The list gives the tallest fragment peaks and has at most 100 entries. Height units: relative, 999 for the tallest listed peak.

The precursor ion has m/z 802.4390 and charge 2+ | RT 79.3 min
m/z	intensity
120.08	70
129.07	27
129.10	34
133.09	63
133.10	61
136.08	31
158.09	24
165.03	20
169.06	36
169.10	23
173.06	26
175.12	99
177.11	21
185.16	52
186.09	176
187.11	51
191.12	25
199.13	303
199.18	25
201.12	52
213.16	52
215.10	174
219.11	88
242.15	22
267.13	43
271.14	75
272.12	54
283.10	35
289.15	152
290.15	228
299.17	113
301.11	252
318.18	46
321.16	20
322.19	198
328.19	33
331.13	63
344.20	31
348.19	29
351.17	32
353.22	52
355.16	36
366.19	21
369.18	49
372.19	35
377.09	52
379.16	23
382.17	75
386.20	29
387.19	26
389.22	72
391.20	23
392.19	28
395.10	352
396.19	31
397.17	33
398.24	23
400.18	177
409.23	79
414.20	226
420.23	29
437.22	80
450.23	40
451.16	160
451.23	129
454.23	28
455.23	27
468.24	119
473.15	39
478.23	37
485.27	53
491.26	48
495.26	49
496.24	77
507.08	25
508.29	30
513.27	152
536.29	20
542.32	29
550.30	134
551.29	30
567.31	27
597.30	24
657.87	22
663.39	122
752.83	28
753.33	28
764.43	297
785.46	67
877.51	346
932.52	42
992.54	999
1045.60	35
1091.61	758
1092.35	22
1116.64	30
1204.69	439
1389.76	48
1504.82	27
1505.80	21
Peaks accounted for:
  175.12 y1 +R
  322.19 y2 +F
  451.23 y3 +E
  550.30 y4 +V
  663.39 y5 +L
  764.43 y6 +T
  877.51 y7 +L
  992.54 y8 +N[+0.9840]
  1091.61 y9 +V
  1204.69 y10 +L
  1389.76 y12 +GQ
  215.10 b2 +VD
  272.12 b3 +G
  400.18 b4 +Q
  513.27 b5 +L
  158.09 y1-NH3
  657.87 y11-H2O^2
  382.17 b4-H2O
  495.26 b5-H2O
  496.24 b5-NH3
  187.11 a2
  372.19 a4
  485.27 a5
  173.06 int(DG)
  185.16 int(LV-CO)
  186.09 int(GQ)
  213.16 int(LV)
  242.15 int(QL)
  299.17 int(GQL)
  301.11 int(DGQ)
  328.19 int(LVN[+0.9840])
  398.24 int(GQLV)
  414.20 int(DGQL)
  120.08 imm(F)
Sequence: VDGQLVN[+0.9840]LTLVEFR, high, 99%
Modified residues: deamidation on N7
Calculated mass: 1602.8617 Da
Error: +1.1 ppm
Matched intensity: 61%
Backbone bonds with an ion: 12 of 13
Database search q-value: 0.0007
Observed mass: 1602.863 Da

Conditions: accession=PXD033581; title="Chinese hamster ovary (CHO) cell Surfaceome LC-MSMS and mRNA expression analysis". Sample species: Cricetulus griseus. Sample conditions: strain: CHO cells; material: cells; extract: cell surface capture N-glycopeptides (biotin hydrazide, streptavidin, PNGaseF release). Peptides were generated by digestion with trypsin. The mass spectrometer was Q Exactive HF-X.